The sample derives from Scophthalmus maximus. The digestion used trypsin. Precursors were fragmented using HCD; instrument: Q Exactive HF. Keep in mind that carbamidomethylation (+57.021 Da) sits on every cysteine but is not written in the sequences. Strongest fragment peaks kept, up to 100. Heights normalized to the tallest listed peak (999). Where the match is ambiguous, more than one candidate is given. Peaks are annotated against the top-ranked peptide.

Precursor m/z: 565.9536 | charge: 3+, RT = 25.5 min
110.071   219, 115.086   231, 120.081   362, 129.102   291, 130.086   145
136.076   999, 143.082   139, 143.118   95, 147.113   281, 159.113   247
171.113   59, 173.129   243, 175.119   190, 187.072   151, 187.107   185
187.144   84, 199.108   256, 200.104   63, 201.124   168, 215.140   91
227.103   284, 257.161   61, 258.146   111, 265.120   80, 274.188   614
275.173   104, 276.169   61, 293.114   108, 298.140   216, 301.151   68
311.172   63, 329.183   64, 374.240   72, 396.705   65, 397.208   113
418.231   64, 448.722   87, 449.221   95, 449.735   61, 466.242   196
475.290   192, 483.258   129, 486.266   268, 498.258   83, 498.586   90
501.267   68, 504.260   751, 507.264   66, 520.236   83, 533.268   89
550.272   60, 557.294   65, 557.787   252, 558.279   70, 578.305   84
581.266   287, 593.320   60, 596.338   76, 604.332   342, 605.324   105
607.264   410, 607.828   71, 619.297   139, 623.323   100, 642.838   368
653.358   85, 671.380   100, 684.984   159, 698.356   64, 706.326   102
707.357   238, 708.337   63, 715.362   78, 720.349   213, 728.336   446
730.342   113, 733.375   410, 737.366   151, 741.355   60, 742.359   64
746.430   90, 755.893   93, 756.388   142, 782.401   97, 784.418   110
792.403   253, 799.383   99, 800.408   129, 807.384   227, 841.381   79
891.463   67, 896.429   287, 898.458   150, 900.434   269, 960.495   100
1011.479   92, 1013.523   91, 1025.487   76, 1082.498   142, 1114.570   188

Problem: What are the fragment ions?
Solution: y1 at 147.113; y2 at 275.173; y3 at 374.240; y4 at 475.290; y5 at 604.332; y6 at 733.375; y7 at 896.429; y7 2+ at 448.722; y8 at 1025.487; y9 at 1082.498; b2 at 201.124; b3 at 329.183; b5 at 501.267; b7 at 671.380; b8 at 800.408; y1-H2O at 129.102; y1-NH3 at 130.086; y2-H2O at 257.161; y2-NH3 at 258.146; y6-H2O at 715.362; b3-H2O at 311.172; b5-H2O at 483.258; b6-H2O at 596.338; b7-H2O at 653.358; b8-H2O at 782.401; a2 at 173.129; internal-TQA at 301.151; immonium Y at 136.076; y7 2+ M+1 at 449.221

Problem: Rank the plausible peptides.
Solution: VTQATLGEYEETVQK - 0.99
Probable co-eluting peptide: AQHLGAVDVSLSDETR [z=3] - y1 at 175.119; b2 at 200.104; y2 at 276.169; b5 at 507.264; y4 at 520.236; b6 at 578.305; y6 at 720.349; b8 at 792.403; y7 at 807.384; b9 at 891.463